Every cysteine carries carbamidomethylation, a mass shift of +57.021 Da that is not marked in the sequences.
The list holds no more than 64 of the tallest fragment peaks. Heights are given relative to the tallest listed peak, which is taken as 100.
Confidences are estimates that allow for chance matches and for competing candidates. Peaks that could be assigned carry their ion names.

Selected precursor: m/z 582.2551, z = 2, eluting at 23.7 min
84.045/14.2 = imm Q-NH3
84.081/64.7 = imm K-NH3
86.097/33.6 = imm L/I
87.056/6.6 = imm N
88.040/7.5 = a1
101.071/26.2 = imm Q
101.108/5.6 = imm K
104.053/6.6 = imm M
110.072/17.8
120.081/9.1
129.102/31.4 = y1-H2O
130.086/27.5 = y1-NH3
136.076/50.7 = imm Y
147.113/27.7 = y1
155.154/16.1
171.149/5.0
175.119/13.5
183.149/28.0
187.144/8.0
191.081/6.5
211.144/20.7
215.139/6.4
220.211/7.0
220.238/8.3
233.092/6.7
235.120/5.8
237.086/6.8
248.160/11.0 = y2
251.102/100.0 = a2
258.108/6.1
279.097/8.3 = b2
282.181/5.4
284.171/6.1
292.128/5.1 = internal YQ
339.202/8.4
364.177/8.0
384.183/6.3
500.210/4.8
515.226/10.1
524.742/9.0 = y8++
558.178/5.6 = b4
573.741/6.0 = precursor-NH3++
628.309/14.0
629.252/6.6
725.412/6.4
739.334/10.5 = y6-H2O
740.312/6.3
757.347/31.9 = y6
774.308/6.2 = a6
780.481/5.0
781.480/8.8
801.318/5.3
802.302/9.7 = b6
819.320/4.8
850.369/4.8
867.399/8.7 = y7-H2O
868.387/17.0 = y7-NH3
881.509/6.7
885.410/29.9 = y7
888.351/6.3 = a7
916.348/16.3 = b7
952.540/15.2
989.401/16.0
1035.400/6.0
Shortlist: {"DYQELMNTK and a sodium ion in place of a proton (+21.982 Da), position not fixed by the fragments": "90%"}

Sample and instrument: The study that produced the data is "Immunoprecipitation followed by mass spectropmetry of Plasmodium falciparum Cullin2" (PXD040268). Sample species: Plasmodium falciparum 3D7. Conditions of this sample: material: asexual blood-stage parasites (saponin-isolated); extract: anti-HA immunoprecipitate. The protease here was trypsin. Acquisition: HCD on Q Exactive HF.